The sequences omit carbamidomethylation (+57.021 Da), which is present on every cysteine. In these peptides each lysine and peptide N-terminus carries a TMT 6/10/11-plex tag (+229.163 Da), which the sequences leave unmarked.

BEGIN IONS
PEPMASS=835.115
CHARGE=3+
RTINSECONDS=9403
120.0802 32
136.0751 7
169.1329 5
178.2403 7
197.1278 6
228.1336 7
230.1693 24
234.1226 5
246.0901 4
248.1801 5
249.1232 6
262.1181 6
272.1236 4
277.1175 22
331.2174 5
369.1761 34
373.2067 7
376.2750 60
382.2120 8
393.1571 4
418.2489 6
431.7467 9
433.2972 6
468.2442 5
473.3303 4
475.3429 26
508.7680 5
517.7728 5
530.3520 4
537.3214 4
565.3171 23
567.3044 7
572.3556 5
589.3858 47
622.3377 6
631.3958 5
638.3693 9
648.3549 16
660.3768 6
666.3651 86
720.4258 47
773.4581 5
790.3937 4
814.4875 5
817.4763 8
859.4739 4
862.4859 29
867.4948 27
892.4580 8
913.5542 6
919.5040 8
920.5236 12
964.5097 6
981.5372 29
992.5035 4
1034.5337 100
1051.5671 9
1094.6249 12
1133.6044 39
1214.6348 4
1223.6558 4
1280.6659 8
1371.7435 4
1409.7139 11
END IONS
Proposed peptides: {"TSFTPVGDVFELNFMNVK": 0.99}
Modified residues: only the fixed ones; Formula: C110[13C]8H181N23[15N]2O32S; Calculated monoisotopic mass: 2502.3234 Da; Intensity explained: 82%; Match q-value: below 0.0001; Organism: Felis catus; Measured neutral mass: 2502.323 Da
Fragment annotation: imm(F) = 120.0802; int. PV-CO = 169.1329; int. PV = 197.1278; int. LN = 228.1336; intact tag = 230.1693; int. NF-CO = 234.1226; int. MN = 246.0901; int. FT = 249.1232; int. NF = 262.1181; int. VGD = 272.1236; int. FE = 277.1175; b1+ = 331.2174; int. PVGD = 369.1761; y1+ = 376.2750; int. NFM = 393.1571; b2+ = 418.2489; int. PVGDV = 468.2442; y2+ = 475.3429; a3+ = 537.3214; b3+ = 565.3171; y3-NH3+ = 572.3556; y3+ = 589.3858; a4+ = 638.3693; b4-H2O+ = 648.3549; b4+ = 666.3651; y4+ = 720.4258; b6+ = 862.4859; y5+ = 867.4948; b7+ = 919.5040; y6-NH3+ = 964.5097; y6+ = 981.5372; b8+ = 1034.5337; y7+ = 1094.6249; b9+ = 1133.6044; y8+ = 1223.6558; b10+ = 1280.6659; b11+ = 1409.7139

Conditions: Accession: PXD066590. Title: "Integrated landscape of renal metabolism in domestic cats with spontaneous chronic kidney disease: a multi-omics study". Source species: Felis catus. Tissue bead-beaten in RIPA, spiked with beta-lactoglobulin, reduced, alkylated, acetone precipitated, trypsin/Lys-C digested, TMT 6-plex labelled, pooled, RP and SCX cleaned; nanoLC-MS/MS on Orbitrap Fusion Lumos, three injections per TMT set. Conditions of this sample: material: kidney medulla. Enzymatic digestion was performed using trypsin. Instrument for these spectra: Orbitrap Fusion Lumos.